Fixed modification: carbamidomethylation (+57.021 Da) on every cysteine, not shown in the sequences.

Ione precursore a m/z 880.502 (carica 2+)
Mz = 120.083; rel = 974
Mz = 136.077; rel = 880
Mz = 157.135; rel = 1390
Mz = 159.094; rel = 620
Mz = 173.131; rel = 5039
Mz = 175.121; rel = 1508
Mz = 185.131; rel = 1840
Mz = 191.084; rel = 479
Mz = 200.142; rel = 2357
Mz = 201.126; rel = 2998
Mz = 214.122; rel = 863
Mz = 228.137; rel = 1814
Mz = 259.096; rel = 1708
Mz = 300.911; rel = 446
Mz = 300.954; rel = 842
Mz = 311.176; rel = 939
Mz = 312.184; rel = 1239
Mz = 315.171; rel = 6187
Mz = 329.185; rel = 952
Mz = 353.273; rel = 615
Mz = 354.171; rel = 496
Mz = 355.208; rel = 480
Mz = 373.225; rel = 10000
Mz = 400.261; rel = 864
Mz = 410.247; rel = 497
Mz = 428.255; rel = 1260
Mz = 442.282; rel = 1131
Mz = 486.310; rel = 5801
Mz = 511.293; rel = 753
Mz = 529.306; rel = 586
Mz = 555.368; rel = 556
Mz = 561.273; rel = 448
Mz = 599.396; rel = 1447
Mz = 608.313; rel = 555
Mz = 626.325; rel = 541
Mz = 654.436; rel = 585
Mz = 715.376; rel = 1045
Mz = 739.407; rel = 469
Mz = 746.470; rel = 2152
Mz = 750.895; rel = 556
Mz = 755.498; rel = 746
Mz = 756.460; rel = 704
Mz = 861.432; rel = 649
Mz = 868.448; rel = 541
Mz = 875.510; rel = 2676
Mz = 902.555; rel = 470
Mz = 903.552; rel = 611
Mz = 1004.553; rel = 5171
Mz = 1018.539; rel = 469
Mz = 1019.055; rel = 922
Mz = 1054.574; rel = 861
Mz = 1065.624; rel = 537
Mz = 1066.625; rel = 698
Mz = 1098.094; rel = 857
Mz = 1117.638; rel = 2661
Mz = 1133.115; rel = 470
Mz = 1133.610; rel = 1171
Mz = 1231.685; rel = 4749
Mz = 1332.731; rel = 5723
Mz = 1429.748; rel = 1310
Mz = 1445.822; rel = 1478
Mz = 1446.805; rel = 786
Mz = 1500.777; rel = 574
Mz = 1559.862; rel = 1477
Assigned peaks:
mz,ion
175.121,y_1+ +R
373.225,y_3+ +PT
486.310,y_4+ +L
599.396,y_5+ +I
746.470,y_6+ +F
875.510,y_7+ +E
1004.553,y_8+ +E
1117.638,y_9+ +L
1231.685,y_10+ +N
1332.731,y_11+ +T
1445.822,y_12+ +L
1559.862,y_13+ +N
201.126,b_2+ +TV
315.171,b_3+ +N
428.255,b_4+ +L
529.306,b_5+ +T
410.247,b_4-H2O+
511.293,b_5-H2O+
626.325,b_6-NH3+
739.407,b_7-NH3+
868.448,b_8-NH3+
173.131,a_2+
400.261,a_4+
200.142,NL-CO internal
214.122,VN internal
228.137,NL internal
259.096,EE internal
311.176,NLT-H2O internal
329.185,NLT internal
120.083,immonium F
Peptide call: TVNLTNLEEFILPTR
Confidence: highly likely
PTMs: none
Chemical formula: C79H130N20O25
Monoisotopic mass: 1758.9516 Da
Share of listed intensity explained: 74%
Organism: Carnobacterium maltaromaticum
Residues the ladder does not order: T1-V2, P13-T14

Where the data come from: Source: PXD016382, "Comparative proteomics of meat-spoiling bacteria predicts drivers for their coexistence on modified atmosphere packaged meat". Recorded for this sample: material: bacterial cells; medium: meat simulation medium; time: exponential growth phase. Protein digestion was performed with trypsin. The spectra come from Q Exactive HF-X, and fragmentation was by HCD.